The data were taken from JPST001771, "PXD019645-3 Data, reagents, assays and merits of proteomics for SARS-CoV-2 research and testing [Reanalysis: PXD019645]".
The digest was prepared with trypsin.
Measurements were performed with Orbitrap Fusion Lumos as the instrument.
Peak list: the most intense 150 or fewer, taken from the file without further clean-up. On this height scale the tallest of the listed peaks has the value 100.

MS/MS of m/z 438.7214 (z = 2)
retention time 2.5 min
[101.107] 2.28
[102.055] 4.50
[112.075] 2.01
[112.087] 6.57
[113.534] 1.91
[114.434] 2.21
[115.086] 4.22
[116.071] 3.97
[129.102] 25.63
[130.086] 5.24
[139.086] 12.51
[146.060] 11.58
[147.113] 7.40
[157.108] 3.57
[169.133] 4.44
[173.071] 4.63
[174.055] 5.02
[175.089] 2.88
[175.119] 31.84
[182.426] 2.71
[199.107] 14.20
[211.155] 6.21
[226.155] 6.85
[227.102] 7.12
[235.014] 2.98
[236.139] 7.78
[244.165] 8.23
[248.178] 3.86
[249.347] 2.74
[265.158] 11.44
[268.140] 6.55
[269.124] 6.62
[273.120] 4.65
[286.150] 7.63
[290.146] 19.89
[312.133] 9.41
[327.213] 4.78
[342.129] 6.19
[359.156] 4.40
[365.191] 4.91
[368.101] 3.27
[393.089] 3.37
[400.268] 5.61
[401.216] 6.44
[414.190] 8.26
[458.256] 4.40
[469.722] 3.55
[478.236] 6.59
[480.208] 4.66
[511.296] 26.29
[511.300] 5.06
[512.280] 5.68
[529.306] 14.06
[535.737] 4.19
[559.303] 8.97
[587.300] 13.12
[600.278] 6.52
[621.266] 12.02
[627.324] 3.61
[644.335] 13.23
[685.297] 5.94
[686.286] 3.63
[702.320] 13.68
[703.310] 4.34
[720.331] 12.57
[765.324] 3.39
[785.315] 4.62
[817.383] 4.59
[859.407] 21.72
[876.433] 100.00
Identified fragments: y1 +R at 175.119; y2 +D at 290.146; y5 +AME at 621.266; y6 +V at 720.331; b3 +RVA at 327.213; b4 +M at 458.256; b5 +E at 587.300; b6 +D at 702.320; y1-H2O at 157.108; y2-NH3 at 273.120; y6-NH3 at 703.310; b6-NH3 at 685.297; a5 at 559.303; parent at 876.433; immonium E at 102.055; immonium R-NH3 at 112.087
Peptide matches:
- RVAMEDR - almost certain
PTMs: none; Chemical formula: C34H61N13O12S; Bond coverage: 6 of 6; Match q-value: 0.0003; Observed mass: 875.428 Da